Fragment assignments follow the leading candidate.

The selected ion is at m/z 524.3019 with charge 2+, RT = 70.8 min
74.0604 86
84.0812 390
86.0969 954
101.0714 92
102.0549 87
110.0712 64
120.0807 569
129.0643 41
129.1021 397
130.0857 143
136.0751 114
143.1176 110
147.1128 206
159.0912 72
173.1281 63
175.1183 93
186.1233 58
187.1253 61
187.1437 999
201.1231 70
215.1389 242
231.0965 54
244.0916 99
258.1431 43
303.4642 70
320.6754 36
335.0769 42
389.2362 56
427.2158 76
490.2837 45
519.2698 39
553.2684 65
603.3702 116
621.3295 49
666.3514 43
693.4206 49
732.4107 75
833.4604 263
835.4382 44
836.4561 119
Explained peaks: a2+ (187.14); imm L/I (86.10); y1-H2O+ (129.10); imm K-NH3 (84.08); y7+ (833.46); b2+ (215.14); y1+ (147.11); y1-NH3+ (130.09); y5+ (603.37); imm E (102.05); a1+ (74.06); b4-H2O+ (427.22); y6+ (732.41); y3+ (389.24); TE internal (231.10); y4+ (490.28); y2-H2O+ (258.14)
Interpretation: TLTELTLEK
Certainty: firm, 99%
Runners-up: none
PTMs: none | Theoretical neutral mass: 1046.5859 Da | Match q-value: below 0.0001 | From protein: YugO (BATR1942_13505, A0ABM5M0N5) | Protein positions: 262-270

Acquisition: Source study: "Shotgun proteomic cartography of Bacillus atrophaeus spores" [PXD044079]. Organism of origin: Bacillus atrophaeus ATCC 9372. Conditions of this sample: strain: ATCC 9372; material: spores; extract: SDS-PAGE single band, trypsin digest. Protease: trypsin. Run on Q Exactive HF.